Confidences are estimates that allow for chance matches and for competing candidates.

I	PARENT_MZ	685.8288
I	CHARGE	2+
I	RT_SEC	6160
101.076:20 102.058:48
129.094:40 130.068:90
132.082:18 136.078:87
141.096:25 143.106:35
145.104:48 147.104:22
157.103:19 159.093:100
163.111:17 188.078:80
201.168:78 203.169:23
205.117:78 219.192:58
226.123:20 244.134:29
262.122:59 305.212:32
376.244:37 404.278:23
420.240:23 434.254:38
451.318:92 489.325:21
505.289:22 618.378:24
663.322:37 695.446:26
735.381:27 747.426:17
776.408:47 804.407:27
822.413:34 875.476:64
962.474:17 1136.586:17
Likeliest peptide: [iTRAQ8plex]-EATESWTGW (moderate, 75%)
Observed mass: 1369.643 Da
Marked peaks: 159.093 is immonium W, 305.212 is tag ion, 434.254 is b1, 505.289 is b2, 735.381 is b4, 804.407 is b5-H2O, 822.413 is b5

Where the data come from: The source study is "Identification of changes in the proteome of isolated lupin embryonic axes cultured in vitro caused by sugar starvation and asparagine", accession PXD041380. Organisms in this study: Lupinus albus and Lupinus mutabilis. The study asks how sugar starvation and asparagine feeding change the proteome of lupin embryonic axes, with a focus on lipid breakdown, peroxisomes and autophagy. Embryonic axes of white lupin and Andean lupin were isolated from imbibed seeds and cultured for 96 h in the dark on Heller medium with or without 60 mM sucrose, each with or without 35 mM asparagine. Proteins were compared by multiplexed iTRAQ labelling in three independent experiments. The sample: material: embryonic axes; time: 96 h in vitro culture; medium: Heller medium. The digest was prepared with trypsin. The data come from Q Exactive.